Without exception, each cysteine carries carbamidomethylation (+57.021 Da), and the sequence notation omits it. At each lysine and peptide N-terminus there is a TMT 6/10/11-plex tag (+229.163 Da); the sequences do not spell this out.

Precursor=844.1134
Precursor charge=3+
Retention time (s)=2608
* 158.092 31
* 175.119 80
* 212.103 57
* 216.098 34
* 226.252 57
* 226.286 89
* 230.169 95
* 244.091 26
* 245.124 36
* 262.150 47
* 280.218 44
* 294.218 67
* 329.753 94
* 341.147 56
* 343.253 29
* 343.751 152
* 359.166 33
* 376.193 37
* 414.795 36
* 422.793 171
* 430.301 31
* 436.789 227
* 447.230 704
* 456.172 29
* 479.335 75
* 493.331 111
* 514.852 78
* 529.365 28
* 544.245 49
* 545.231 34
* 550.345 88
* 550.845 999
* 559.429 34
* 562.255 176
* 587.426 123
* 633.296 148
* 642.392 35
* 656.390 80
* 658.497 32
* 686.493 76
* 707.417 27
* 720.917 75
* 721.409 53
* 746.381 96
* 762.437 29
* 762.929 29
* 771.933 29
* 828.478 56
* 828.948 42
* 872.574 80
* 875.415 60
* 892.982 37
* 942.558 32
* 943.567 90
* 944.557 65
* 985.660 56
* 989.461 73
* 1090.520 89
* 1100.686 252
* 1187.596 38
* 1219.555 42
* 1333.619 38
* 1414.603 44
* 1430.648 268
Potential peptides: {"KVWLDPNETNEIAN[Deamidated]ANSR": "99%"}
Modified residues: deamidation on N14; Monoisotopic mass: 2529.3229 Da; Error: -1.8 ppm; Matched intensity: 78%; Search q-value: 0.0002; Protein match: Large ribosomal subunit protein eL19 (RPL19, P84098); Order not shown by the fragments: P6-N7
Ions assigned: {"175.119": "y1", "262.150": "y2", "376.193": "y3", "447.230": "y4", "562.255": "y5", "633.296": "y6", "746.381": "y7", "875.415": "y8", "989.461": "y9", "1090.520": "y10", "1219.555": "y11", "1430.648": "y13", "587.426": "b1", "294.218": "b1^2", "686.493": "b2", "343.751": "b2^2", "872.574": "b3", "436.789": "b3^2", "985.660": "b4", "493.331": "b4^2", "1100.686": "b5", "550.845": "b5^2", "656.390": "b7^2", "720.917": "b8^2", "892.982": "b11^2", "158.092": "y1-NH3", "245.124": "y2-NH3", "359.166": "y3-NH3", "544.245": "y5-H2O", "545.231": "y5-NH3", "762.437": "b9-H2O^2", "762.929": "b9-NH3^2", "559.429": "a1", "658.497": "a2", "212.103": "int PN", "216.098": "int TN", "244.091": "int NE", "341.147": "int PNE", "456.172": "int DPNE", "230.169": "tag ion"}

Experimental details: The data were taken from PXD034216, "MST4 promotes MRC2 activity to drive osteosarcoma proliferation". The sample was taken from Homo sapiens. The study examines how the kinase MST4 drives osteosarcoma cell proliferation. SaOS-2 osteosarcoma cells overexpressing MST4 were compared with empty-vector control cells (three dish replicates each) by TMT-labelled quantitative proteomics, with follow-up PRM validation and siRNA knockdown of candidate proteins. Experimental condition: strain: SaOS-2; material: osteosarcoma cells; tmt mix: MST4 overexpression and empty vector control, three replicates each. Enzyme used for proteolysis: trypsin. Fragmentation: HCD; instrument: Orbitrap Fusion.